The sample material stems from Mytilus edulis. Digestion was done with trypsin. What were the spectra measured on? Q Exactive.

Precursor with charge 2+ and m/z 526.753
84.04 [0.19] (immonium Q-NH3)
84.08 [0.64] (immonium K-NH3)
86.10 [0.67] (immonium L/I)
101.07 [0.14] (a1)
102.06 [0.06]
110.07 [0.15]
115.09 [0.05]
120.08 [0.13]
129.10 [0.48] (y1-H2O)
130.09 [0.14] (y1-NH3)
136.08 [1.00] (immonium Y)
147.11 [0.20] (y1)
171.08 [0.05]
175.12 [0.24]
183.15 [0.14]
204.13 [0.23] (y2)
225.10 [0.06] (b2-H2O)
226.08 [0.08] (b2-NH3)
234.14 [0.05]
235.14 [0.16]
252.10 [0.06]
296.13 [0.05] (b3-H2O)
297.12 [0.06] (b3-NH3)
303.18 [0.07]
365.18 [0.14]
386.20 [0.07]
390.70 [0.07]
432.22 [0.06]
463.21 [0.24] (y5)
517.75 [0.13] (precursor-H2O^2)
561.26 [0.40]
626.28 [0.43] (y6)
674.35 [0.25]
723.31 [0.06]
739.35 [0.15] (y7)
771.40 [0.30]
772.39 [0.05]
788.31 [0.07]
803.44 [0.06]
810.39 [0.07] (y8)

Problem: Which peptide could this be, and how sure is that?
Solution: QNAIYGSDGK (prob. 99%)

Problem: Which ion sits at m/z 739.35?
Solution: The signal at m/z 739.35 corresponds to y7, namely the last 7 residues (IYGSDGK), charge 1+.

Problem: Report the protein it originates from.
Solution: CASP2 (MEDL_4902, A0A8S3PZP5), residues 250 to 259.

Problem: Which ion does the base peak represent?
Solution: The annotation at m/z 136.08 is immonium Y, which stands for the immonium ion of tyrosine.

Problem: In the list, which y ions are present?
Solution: y1, y2, y5, y6, y7 and y8.